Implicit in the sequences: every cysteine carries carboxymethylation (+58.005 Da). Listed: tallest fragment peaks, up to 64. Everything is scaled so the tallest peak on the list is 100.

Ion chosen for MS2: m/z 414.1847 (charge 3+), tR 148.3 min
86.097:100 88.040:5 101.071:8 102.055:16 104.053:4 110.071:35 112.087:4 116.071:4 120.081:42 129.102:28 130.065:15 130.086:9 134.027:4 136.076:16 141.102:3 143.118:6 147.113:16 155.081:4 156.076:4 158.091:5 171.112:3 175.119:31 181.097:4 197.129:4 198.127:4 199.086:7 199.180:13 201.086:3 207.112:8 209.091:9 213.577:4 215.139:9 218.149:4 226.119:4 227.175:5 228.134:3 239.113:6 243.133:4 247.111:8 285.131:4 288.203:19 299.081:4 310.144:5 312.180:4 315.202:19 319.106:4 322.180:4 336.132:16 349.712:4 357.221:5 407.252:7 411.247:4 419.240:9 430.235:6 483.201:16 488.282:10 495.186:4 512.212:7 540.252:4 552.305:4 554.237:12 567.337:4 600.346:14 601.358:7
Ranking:
  ATHFTEAFCR 75%
Precursor neutral mass: 1239.532 Da
Interpreted peaks:
imm(F): 120.081
imm(H): 110.071
y1: 175.119
y2: 336.132
imm(E): 102.055
y3: 483.201
y4: 554.237
y1-17: 158.091
imm(R-17): 112.087
y2-17: 319.106
b5-18: 540.252
b2-18: 155.081

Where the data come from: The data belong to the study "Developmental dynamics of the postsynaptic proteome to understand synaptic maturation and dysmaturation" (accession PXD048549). The study covers Callithrix jacchus and Mus musculus. Digestion enzyme: trypsin. Fragmentation was carried out by HCD, with Q Exactive HF-X as the instrument.